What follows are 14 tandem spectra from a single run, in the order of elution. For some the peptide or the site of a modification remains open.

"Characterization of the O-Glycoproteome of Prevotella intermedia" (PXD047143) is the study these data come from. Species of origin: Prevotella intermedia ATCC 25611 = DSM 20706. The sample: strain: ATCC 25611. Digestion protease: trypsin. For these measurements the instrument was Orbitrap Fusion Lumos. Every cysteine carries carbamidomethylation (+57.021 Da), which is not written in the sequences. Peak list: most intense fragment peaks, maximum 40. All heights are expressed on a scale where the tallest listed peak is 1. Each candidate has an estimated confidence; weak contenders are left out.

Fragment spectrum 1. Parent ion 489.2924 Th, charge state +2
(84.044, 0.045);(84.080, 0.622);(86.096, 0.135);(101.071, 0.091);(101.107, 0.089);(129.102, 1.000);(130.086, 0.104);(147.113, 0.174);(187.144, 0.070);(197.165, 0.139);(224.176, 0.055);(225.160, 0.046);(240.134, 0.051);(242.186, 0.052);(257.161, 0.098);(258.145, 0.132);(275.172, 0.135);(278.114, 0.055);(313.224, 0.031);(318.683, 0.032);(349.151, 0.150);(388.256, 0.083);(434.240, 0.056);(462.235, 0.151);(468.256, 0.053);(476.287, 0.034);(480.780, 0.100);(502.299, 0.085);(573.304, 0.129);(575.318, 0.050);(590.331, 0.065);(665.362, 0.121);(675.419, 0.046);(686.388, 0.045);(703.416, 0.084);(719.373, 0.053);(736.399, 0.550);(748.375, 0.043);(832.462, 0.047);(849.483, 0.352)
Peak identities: y1 +K 147.113; y2 +Q 275.172; y3 +I 388.256; y4 +N 502.299; y5 +Y 665.362; y6 +A 736.399; y7 +L 849.483; b2 +KL 242.186; b3 +A 313.224; b4 +Y 476.287; b5 +N 590.331; b6 +I 703.416; y1-H2O 129.102; y1-NH3 130.086; y2-H2O 257.161; y2-NH3 258.145; y6-NH3 719.373; y7-NH3 832.462; b2-H2O 224.176; b2-NH3 225.160; b5-NH3 573.304; b6-NH3 686.388; a1 101.107; a6 675.419; precursor-NH3++ 480.780; int YN 278.114; int AYN 349.151; int LAYN 462.235; Q-NH3 immonium 84.044; K-NH3 immonium 84.080; L/I immonium 86.096; Q immonium 101.071
Proposed peptide: KLAYNIQK (99%)
Precursor error: -0.3 ppm
Precursor neutral mass: 976.570 Da
Residues whose order the peaks leave open: none

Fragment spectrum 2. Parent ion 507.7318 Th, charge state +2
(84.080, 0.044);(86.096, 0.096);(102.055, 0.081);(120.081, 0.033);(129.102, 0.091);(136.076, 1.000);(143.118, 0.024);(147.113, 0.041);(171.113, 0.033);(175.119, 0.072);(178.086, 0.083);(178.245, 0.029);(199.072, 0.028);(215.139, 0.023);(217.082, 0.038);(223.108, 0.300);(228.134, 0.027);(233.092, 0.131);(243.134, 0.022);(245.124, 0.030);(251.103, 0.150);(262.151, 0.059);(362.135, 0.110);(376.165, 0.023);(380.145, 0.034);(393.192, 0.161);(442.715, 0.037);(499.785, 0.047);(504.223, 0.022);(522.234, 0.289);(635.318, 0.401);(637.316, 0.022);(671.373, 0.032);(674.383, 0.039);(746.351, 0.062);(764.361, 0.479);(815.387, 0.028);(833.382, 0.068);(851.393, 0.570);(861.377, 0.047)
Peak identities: y1 +R 175.119; y2 +S 262.151; y3 +M 393.192; y4 +E 522.234; y5 +L 635.318; y6 +E 764.361; y7 +S 851.393; b2 +YS 251.103; b3 +E 380.145; y2-NH3 245.124; y3-NH3 376.165; y4-H2O 504.223; y6-H2O 746.351; y7-H2O 833.382; b2-H2O 233.092; b3-H2O 362.135; a2 223.108; int SE-H2O 199.072; int EL-CO 215.139; int SE 217.082; int EL 243.134; L/I immonium 86.096; E immonium 102.055; Y immonium 136.076
Proposed peptide: YSELEMSR (99%)
Precursor error: +0.2 ppm
Precursor neutral mass: 1013.449 Da
Residues whose order the peaks leave open: none

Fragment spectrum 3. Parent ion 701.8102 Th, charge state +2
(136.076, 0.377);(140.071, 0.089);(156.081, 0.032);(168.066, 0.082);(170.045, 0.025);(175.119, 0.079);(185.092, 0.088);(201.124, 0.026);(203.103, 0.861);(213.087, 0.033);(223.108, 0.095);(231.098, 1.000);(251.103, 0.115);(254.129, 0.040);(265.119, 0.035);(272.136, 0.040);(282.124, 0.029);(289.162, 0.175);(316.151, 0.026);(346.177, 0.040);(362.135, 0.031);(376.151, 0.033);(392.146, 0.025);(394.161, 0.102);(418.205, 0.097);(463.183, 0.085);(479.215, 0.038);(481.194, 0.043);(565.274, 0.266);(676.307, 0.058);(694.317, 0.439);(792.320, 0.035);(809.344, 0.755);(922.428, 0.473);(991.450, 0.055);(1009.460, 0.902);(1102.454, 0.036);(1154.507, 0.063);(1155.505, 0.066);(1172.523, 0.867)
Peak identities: y1 +R 175.119; y2 +N 289.162; y3 +E 418.205; y4 +F 565.274; y5 +E 694.317; y6 +D 809.344; y7 +L 922.428; y8 +S 1009.460; y9 +Y 1172.523; b2 +TE 231.098; b3 +Y 394.161; b4 +S 481.194; y2-NH3 272.136; y5-H2O 676.307; y6-NH3 792.320; y8-H2O 991.450; y9-H2O 1154.507; y9-NH3 1155.505; b2-H2O 213.087; b3-H2O 376.151; b4-H2O 463.183; a2 203.103; int SL 201.124; int YS-CO 223.108; int YS 251.103; int SLD 316.151; int DEF 392.146; int YSLD 479.215; Y immonium 136.076
Proposed peptide: TEYSLDEFENR (99%)
Precursor error: +0.7 ppm
Precursor neutral mass: 1401.606 Da
Residues whose order the peaks leave open: T1-E2

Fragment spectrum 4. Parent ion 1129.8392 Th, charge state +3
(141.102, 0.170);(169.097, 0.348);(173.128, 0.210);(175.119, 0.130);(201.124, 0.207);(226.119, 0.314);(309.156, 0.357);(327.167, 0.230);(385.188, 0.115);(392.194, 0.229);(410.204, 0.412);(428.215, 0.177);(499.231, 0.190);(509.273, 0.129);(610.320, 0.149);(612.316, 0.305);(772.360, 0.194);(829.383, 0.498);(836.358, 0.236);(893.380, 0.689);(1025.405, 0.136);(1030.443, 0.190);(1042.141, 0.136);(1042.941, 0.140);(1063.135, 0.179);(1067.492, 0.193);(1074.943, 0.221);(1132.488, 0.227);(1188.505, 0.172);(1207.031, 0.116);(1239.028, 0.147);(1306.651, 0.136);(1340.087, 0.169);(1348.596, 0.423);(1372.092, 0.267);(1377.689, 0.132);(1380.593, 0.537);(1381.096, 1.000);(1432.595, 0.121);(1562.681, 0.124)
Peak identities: y1 +R 175.119; y7 836.358; y8 +G 893.380; y9 +H 1030.443; y19++ 1025.405; y20++ +V 1074.943; y22++ +NI 1188.505; y23++ +T 1239.028; y25++ +PW 1380.593; y30+++ 1063.135; b2 +VT 201.124; y7-CH4SO 772.360; y8-CH4SO 829.383; y10-CH4SO 1067.492; y20-CH4SO++ 1042.941; y23-CH4SO++ 1207.031; y25-CH4SO++ 1348.596; y25-NH3++ 1372.092; b6-H2O 509.273; b7-H2O 610.320; a2 173.128; int PAG 226.119; int TPAG 327.167; int TPW 385.188; int PAGTT 428.215; int PWTN 499.231; int PWTNI 612.316; y25++ M+1 1381.096
Proposed peptide: VTPAGTTPWTNIVTSGQDEGEDTHGPSM(ox)NSER (90%)
Precursor error: +0.0 ppm
Precursor neutral mass: 3386.496 Da
Residues whose order the peaks leave open: V1-T2, P3-T7, P8-W9, N11-I12, T14-T23, P26-E31

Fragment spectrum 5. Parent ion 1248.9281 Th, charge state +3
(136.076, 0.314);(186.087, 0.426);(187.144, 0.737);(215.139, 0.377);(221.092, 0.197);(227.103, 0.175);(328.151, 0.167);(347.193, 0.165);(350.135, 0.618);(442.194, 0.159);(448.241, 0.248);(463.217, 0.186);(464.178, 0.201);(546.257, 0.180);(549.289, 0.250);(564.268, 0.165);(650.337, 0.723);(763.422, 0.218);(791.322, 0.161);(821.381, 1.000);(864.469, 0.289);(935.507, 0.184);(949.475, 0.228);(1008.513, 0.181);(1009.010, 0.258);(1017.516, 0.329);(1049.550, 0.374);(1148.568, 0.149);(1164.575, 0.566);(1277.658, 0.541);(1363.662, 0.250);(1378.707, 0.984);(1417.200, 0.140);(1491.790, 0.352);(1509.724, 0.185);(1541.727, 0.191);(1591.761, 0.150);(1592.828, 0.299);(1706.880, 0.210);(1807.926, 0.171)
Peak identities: y5 463.217; y8 +PNF 821.381; y9 +K 949.475; y11 +AQ 1148.568; y13 +SQ 1363.662; y28++ 1541.727; b2 +TI 215.139; b5 +YGE 564.268; y28-CH4SO++ 1509.724; b5-H2O 546.257; a2 187.144; int YGE 350.135; Y immonium 136.076
Proposed peptide: TIYGEVGETETYDIAIQTM(ox)HLSQAQKPNFSGGDK (60%)
Precursor neutral mass: 3743.762 Da

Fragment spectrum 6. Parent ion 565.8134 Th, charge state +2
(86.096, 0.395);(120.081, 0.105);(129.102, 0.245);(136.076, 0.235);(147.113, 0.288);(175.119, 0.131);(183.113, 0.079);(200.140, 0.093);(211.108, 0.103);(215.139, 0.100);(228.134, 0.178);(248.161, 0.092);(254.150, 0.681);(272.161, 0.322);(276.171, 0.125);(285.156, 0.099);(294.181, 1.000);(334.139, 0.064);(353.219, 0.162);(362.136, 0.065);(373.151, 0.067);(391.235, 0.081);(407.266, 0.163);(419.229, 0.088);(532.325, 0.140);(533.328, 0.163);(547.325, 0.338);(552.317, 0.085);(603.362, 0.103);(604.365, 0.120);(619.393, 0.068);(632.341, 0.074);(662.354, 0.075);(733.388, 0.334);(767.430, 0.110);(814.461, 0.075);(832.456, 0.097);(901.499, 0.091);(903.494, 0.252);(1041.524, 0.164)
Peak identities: y1 +K 147.113; y2 +T 248.161; y4 +WI 547.325; y5 +D 662.354; y6 +A 733.388; y8 +GL 903.494; b2 +LN 228.134; b3 +G 285.156; y1-H2O 129.102; b2-NH3 211.108; a2 200.140; int ADW 373.151; L/I immonium 86.096
Proposed peptide: LNGLADWITK (99%)
Precursor error: -0.8 ppm
Precursor neutral mass: 1129.612 Da
Residues whose order the peaks leave open: L1-N2, W7-I8

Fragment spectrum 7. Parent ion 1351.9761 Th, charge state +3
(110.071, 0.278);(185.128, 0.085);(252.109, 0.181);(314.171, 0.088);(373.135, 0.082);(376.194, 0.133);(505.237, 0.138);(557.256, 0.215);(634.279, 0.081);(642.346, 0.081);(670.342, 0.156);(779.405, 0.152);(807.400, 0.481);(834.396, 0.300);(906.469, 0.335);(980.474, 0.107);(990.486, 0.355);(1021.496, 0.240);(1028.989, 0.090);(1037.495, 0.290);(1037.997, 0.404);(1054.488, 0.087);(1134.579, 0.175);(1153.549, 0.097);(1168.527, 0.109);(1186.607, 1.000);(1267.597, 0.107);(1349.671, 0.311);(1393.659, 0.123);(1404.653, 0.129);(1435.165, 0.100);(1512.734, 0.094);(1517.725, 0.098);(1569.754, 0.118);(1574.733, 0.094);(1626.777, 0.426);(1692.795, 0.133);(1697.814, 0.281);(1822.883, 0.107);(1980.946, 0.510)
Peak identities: y3 +SNR 376.194; y4 +E 505.237; y5 +E 634.279; y7 +SL 834.396; y9 +GV 990.486; y11 +PV 1186.607; y12 +Y 1349.671; y13 +Y 1512.734; y14 +G 1569.754; y15 +G 1626.777; y16 +A 1697.814; y18 +PW 1980.946; y29++ 1574.733; y31++ +HV 1692.795; b2 +LA 185.128; b3 +E 314.171; b5 +EN 557.256; b6 +I 670.342; b7 +H 807.400; b8 +V 906.469; b9 +D 1021.496; b10 +L 1134.579; b13 +GSD 1393.659; b17 1822.883; b18++ +H 980.474; b19++ +N 1037.495; b19-NH3++ 1028.989; a6 642.346; a7 779.405; int HN 252.109; int EEN 373.135; H immonium 110.071; b19++ M+1 1037.997
Proposed peptide: LAEENIHVDLGSDQTSLHNPWAGGYYPVGVSLEESNR (99%)
Precursor error: -1.9 ppm
Precursor neutral mass: 4052.906 Da
Residues whose order the peaks leave open: L1-A2, E4-N5, G11-D13, Q14-L17, P20-W21, P27-V28, G29-V30, S31-L32, S35-R37

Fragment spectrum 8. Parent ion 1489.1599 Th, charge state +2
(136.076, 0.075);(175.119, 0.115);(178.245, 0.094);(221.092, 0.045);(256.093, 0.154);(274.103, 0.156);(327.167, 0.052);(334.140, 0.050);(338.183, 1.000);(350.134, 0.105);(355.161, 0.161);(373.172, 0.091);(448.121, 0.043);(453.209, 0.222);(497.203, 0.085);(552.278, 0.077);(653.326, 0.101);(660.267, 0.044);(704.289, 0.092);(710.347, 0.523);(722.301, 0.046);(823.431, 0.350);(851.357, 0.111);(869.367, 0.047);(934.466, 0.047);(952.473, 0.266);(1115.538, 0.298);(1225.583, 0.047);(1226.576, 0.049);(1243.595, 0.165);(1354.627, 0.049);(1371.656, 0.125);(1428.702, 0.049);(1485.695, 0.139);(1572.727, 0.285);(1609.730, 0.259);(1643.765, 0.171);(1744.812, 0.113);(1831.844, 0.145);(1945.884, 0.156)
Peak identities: y1 +R 175.119; y2 +Y 338.183; y3 +D 453.209; y4 +V 552.278; y5 +T 653.326; y6 +G 710.347; y7 +L 823.431; y8 +E 952.473; y9 +Y 1115.538; y10 +Q 1243.595; y11 +Q 1371.656; y12 +N 1485.695; y13 +S 1572.727; y14 +A 1643.765; y15 +T 1744.812; y16 +S 1831.844; y17 +N 1945.884; b3 +DGT 274.103; b4 +V 373.172; b7 +YGE 722.301; b8 +F 869.367; y8-H2O 934.466; y10-H2O 1225.583; y10-NH3 1226.576; y11-NH3 1354.627; b3-H2O 256.093; b4-H2O 355.161; b7-H2O 704.289; b8-H2O 851.357; int YG 221.092; int GEF 334.140; int YGE 350.134; int YGEF 497.203; Y immonium 136.076
Proposed peptide: DGTVYGEFYNSTASNQQYELGTVDYR (99%)
Precursor error: +0.1 ppm
Precursor neutral mass: 2976.305 Da
Residues whose order the peaks leave open: D1-T3, Y5-E7

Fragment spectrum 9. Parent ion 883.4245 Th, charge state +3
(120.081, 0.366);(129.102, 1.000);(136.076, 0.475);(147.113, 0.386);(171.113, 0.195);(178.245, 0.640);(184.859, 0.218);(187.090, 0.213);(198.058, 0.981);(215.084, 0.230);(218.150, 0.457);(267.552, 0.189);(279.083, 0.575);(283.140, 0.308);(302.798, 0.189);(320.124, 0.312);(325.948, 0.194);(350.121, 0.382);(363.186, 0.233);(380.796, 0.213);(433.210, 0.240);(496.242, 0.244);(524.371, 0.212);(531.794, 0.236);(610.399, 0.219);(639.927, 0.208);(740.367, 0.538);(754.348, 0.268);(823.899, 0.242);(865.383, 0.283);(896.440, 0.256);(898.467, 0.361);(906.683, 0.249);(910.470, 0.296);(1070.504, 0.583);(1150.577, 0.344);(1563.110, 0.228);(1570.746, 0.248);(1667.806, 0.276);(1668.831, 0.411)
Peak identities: y1 +K 147.113; y2 +A 218.150; y4 +YD 496.242; y6 +ML 740.367; y8 +AV 910.470; y9 +C 1070.504; y14 1570.746; y15 +P 1667.806; y16++ +K 898.467; b2 +MM(ox) 279.083; b3 +A 350.121; y1-H2O 129.102; b2-CH4SO 215.084; int GFD 320.124; int GFDI 433.210; F immonium 120.081; Y immonium 136.076
Proposed peptide: MM(ox)AAGFDIKPTQSAICAVMLYDAK (55%); alternatively M(ox)MAAGFDIKPTQSAICAVMLYDAK (35%)
Same sequence; the site is what is uncertain.
Precursor neutral mass: 2647.252 Da

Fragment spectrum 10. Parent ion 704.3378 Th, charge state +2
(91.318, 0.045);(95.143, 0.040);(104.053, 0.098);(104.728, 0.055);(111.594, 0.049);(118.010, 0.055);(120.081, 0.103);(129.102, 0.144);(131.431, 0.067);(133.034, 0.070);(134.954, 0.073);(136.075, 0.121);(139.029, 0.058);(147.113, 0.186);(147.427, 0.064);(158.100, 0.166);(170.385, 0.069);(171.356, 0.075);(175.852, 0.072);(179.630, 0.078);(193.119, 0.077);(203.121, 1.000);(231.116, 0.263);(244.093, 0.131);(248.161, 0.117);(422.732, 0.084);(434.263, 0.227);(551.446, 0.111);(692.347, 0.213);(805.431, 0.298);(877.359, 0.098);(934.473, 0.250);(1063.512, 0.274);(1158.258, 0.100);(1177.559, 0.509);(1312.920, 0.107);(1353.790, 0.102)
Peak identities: y1 +K 147.113; y2 +T 248.161; y4 +SV 434.263; y6 +EE 692.347; y7 +L 805.431; y8 +E 934.473; y9 +E 1063.512; y10 +N 1177.559; b2 +MV 231.116; y1-H2O 129.102; a2 203.121; int NE 244.093; M immonium 104.053
Proposed peptide: MVNEELEESVTK (99%)
Precursor error: +0.8 ppm
Precursor neutral mass: 1406.661 Da
Residues whose order the peaks leave open: M1-V2, S9-V10

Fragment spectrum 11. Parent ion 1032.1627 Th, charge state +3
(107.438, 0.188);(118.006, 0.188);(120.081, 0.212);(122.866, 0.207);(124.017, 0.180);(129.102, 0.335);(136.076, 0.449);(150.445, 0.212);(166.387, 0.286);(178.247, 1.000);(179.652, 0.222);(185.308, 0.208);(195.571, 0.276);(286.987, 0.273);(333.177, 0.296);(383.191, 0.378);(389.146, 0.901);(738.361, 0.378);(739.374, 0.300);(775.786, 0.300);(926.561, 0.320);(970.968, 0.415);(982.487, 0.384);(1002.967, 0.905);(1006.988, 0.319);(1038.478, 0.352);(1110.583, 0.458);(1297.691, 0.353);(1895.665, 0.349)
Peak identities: y3 +EGK 333.177; y6 +LEY 738.361; y8 +PF 982.487; y9 +K 1110.583; y17++ 1002.967; y18++ +A 1038.478; y1-H2O 129.102; y17-CH4SO++ 970.968; b3-H2O 389.146; F immonium 120.081; Y immonium 136.076
Proposed peptide: EYNVDALTIAPYM(ox)GEDSVKPFLEYEGK (60%)
Precursor neutral mass: 3093.466 Da

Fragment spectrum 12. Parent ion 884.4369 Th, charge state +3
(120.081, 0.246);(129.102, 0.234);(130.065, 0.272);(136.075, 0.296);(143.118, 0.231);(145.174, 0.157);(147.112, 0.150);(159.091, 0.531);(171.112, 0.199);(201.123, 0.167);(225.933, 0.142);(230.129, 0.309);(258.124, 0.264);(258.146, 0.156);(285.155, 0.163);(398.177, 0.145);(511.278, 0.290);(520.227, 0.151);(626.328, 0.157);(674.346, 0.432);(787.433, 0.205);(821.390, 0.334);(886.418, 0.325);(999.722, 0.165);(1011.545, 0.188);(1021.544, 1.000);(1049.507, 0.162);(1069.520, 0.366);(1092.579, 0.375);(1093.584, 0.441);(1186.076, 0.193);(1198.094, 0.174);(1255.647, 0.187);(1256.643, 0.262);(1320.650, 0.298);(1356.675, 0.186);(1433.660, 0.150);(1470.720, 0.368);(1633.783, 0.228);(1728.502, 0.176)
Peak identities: y5 674.346; y6 +I 787.433; y8 +PH 1021.544; y8++ 511.278; y9 +A 1092.579; y10 +Y 1255.647; y11 +T 1356.675; y12 +N 1470.720; y13 +Y 1633.783; b2 +WA 258.124; a2 230.129; int GI-CO 143.118; int GI 171.112; int SGI 258.146; F immonium 120.081; Y immonium 136.075; W immonium 159.091; y9 M+1 1093.584; y10 M+1 1256.643
Proposed peptide: WASGIGIDAFYNTYAPHIEQLER (90%)
Precursor error: +2.7 ppm
Precursor neutral mass: 2650.289 Da
Residues whose order the peaks leave open: W1-A2, S3-F10, P16-H17, E19-R23

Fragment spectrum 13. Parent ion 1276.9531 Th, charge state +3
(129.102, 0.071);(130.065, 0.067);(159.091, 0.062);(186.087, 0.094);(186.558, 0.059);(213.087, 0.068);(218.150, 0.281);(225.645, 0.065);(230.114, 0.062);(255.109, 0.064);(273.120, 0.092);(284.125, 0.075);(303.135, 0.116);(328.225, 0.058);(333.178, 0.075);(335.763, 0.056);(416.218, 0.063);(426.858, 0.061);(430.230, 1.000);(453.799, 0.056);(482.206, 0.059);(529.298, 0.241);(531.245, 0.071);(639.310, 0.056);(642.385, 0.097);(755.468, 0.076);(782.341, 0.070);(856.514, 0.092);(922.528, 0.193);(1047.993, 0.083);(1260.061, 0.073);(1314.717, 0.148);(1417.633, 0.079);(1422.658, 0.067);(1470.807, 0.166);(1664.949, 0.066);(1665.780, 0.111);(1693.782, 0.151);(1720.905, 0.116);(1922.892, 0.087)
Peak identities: y2 +AK 218.150; y3 +D 333.178; y4 +P 430.230; y5 +V 529.298; y6 +L 642.385; y7 +L 755.468; y8 +T 856.514; y12 1314.717; y14 +GV 1470.807; y16 +SY 1720.905; b2 +AN 186.087; b3 +S 273.120; b14 1417.633; b16 +YI 1693.782; b18 +TQ 1922.892; y1-H2O 129.102; b3-H2O 255.109; b15-NH3++ 782.341; a16 1665.780; int PD 213.087; int QT 230.114; int PDA 284.125; int LTL 328.225; W immonium 159.091
Proposed peptide: ANSANQTSSGLDRDYITQWSYGVDETLTLLVPDAK (90%)
Precursor error: -3.0 ppm
Precursor neutral mass: 3827.837 Da
Residues whose order the peaks leave open: A1-N2, A4-D14, Y15-I16, T17-Q18, S20-Y21, G22-V23, D24-L27, A34-K35

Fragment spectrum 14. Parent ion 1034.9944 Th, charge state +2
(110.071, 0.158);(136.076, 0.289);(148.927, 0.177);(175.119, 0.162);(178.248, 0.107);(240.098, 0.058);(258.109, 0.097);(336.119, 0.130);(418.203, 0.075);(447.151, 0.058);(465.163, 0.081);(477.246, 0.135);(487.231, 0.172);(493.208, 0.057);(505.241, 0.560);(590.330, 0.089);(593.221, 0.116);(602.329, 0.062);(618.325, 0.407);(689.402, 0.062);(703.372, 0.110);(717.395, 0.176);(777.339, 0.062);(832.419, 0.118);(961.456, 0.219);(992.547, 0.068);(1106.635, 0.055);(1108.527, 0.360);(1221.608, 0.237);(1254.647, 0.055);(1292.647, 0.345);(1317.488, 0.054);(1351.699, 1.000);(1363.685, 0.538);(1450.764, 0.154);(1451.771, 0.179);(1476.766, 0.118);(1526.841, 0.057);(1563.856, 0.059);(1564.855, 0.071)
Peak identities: y1 +R 175.119; y3 +NE 418.203; y5 +AI 602.329; y6 +T 703.372; y7 +E 832.419; y10 +LFE 1221.608; y11 +A 1292.647; y12 +A 1363.685; y13 +I 1476.766; b3 +DGY 336.119; b4 +E 465.163; b5 +Q 593.221; b7 +IA 777.339; b9 +AL 961.456; b10 +F 1108.527; b4-H2O 447.151; int EQ-H2O 240.098; int EQ 258.109; Y immonium 136.076
Proposed peptide: DGYEQIAALFEETAINER (99%)
Precursor error: -0.3 ppm
Precursor neutral mass: 2067.974 Da
Residues whose order the peaks leave open: D1-Y3, A14-I15, N16-E17